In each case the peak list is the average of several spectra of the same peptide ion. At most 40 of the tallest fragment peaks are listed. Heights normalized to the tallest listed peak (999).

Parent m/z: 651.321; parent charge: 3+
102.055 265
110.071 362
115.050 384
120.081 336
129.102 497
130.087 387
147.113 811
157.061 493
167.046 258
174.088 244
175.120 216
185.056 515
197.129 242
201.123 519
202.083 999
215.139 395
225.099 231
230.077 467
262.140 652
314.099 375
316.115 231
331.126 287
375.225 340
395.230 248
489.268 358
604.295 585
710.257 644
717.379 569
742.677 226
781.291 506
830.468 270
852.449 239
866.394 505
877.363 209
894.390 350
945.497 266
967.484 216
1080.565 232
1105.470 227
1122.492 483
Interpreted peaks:
ion	m/z
y1 +K	147.113
y2 +D	262.140
y3 +L	375.225
y4 +N	489.268
y5 +D	604.295
y6 +L	717.379
y7 +L	830.468
y8 +D	945.497
b2 +SN	202.083
b3 +E	331.126
b6 +LE(na)D	710.257
b7 +A	781.291
b8 +L	894.390
b10 +LD	1122.492
y1-H2O	129.102
y1-NH3	130.087
b2-NH3	185.056
b3-NH3	314.099
b8-NH3	877.363
b10-NH3	1105.470
a2	174.088
a8	866.394
internal DN	230.077
immonium E	102.055
Assignment: SNELEDALLDLLDNLDK with a sodium ion in place of a proton (+21.982 Da); the site is not settled
Probability: 0.99

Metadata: The sample is from Escherichia coli. Fragmentation = HCD.